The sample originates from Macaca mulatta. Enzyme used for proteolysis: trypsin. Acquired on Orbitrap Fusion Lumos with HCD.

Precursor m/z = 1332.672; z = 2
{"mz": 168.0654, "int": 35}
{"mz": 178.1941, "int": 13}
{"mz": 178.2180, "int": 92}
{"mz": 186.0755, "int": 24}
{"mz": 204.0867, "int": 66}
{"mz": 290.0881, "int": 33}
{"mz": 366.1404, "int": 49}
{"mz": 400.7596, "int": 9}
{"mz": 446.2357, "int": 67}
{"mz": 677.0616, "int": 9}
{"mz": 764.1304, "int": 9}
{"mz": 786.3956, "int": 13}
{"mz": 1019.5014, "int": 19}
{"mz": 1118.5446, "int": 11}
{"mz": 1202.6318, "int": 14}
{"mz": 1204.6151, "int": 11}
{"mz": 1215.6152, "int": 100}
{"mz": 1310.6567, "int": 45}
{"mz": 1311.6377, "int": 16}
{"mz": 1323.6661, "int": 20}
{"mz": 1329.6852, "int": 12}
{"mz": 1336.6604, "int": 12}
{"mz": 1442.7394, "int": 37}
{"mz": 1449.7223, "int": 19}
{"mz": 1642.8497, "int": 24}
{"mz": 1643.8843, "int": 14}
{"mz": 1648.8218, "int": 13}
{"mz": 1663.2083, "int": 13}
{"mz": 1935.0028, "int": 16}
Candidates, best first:
- EKLSDASYQSINIPVTQNMVPSSR | 90%
PTMs: none; Elemental formula: C113H186N32O40S; Monoisotopic mass: 2663.3225 Da; Measured neutral mass: 2663.329 Da; Order not shown by the fragments: E1-Q9, S10-I11, T16-V20, P21-R24
Annotated peaks: y4 = 446.2357, y9 = 1019.5014, y10 = 1118.5446, y11 = 1215.6152, precursor-H2O^2 = 1323.6661, b12 = 1336.6604, y13 = 1442.7394, b13 = 1449.7223, y15 = 1642.8497